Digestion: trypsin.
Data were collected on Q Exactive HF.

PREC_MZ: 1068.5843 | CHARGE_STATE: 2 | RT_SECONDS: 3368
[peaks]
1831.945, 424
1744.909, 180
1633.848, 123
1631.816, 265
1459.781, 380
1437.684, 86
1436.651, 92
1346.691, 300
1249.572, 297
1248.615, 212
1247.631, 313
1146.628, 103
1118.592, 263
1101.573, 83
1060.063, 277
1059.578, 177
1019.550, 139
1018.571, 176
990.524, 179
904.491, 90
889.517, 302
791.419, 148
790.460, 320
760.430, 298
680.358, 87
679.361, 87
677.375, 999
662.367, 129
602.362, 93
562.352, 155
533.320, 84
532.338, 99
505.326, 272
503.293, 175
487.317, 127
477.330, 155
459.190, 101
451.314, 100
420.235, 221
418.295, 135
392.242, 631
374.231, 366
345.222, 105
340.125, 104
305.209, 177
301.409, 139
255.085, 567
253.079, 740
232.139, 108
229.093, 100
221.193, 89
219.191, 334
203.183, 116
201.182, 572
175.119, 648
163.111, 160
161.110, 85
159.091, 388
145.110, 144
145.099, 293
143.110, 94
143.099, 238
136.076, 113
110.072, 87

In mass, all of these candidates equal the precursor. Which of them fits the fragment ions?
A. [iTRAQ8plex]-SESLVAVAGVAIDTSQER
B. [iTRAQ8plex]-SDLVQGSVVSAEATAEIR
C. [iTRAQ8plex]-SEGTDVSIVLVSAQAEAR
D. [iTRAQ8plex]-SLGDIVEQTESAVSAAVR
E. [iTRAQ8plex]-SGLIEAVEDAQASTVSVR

Best fit: D

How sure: 0.90
Fragment annotation:
mz,ion
677.38,b4
175.12,y1
392.24,b1
1459.78,y14
790.46,b5
1247.63,y12
889.52,b6
1346.69,y13
760.43,y8
1060.06,precursor-NH3(2+)
505.33,b2
1631.82,y16
1118.59,y11
1744.91,y17
990.52,y10
1059.58,precursor-H2O(2+)
1018.57,b7
503.29,y5
477.33,a2
562.35,b3
487.32,b2-H2O
1633.85,b13
345.22,y3
1146.63,b8
602.36,y6
1101.57,y11-NH3